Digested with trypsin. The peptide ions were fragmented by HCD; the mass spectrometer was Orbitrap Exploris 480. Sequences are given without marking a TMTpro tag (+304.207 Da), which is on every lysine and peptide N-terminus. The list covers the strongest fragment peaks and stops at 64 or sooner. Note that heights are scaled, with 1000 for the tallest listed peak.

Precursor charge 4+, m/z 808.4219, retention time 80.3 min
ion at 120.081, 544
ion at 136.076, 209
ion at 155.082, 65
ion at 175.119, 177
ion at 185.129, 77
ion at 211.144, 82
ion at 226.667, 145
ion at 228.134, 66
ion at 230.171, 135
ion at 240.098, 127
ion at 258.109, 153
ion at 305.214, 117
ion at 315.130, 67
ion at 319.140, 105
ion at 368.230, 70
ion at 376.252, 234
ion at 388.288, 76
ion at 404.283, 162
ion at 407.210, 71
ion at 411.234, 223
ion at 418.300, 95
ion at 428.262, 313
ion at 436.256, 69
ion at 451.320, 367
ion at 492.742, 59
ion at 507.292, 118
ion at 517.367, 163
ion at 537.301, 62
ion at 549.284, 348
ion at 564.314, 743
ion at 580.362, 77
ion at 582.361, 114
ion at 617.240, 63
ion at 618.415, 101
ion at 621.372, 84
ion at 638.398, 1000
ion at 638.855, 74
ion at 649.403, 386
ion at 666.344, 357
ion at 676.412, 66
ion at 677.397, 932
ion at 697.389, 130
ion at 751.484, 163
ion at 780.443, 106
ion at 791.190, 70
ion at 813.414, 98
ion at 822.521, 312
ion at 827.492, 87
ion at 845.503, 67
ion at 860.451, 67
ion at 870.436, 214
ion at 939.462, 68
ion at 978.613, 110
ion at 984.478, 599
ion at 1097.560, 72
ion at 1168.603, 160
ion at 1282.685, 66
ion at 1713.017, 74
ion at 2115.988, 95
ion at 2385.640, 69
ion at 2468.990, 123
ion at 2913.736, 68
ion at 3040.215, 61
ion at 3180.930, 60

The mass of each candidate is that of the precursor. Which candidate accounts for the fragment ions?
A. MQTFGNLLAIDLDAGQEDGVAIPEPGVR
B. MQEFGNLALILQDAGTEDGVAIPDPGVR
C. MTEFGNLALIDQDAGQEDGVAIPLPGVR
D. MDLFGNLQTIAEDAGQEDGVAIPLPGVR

MTEFGNLALIDQDAGQEDGVAIPLPGVR, candidate C.

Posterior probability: 99%
Annotated peaks:
638.398 y6+
984.478 b6+
120.081 F immonium
666.344 b3+
428.262 y4+
822.521 y8+
411.234 y4-NH3+
870.436 b5+
175.119 y1+
751.484 y7+
1168.603 b8+
258.109 internal QE
240.098 internal QE-H2O
305.214 cleaved tag
978.613 y10+
319.140 internal FGN
813.414 b4+
621.372 y6-NH3+
211.144 internal IP
185.129 internal LA
1097.560 b7+
436.256 b1+
315.130 internal QDA
228.134 internal NL
155.082 internal PG
537.301 b2+